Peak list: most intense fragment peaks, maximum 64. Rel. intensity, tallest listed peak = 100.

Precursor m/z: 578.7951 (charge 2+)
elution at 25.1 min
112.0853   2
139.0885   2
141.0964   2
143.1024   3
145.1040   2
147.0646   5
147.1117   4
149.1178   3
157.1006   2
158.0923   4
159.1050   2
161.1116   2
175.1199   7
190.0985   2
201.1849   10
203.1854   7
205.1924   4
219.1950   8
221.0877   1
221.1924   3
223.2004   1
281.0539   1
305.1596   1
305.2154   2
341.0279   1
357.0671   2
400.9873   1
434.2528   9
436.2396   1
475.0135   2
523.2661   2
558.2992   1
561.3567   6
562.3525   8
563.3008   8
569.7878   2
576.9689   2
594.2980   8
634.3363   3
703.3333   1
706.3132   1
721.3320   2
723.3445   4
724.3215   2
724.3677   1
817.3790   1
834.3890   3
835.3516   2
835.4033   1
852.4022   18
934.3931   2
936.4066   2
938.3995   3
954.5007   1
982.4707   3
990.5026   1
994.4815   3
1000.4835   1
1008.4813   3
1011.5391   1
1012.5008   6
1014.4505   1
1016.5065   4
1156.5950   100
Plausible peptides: {"(+304.21)-EEASNFR": "98%"}
PTMs: an iTRAQ 8-plex tag on the N-terminus; Elemental formula: C42[13C]7H77N14[15N]O17; Precursor mass error: -6.1 ppm; Backbone bonds with an ion: 5 of 6; Protein's organism: Homo sapiens; Order not fixed by the main ion series: S4-N5
Ions assigned: y1 (175.1199), y4 (523.2661), y5 (594.2980), y6 (723.3445), b1 (434.2528), b2 (563.3008), b3 (634.3363), b5 (835.4033), b6 (982.4707), y1-NH3 (158.0923), y2-NH3 (305.1596), y6-NH3 (706.3132), p-H2O++ (569.7878), p (1156.5950), cleaved tag (305.2154)

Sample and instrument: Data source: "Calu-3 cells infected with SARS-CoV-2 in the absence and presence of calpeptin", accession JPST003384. In terms of species, the sample is from Homo sapiens. Recorded for this sample: strain: Calu-3; material: cells. Proteins were proteolysed with trypsin. Acquisition instrument: TripleTOF 5600.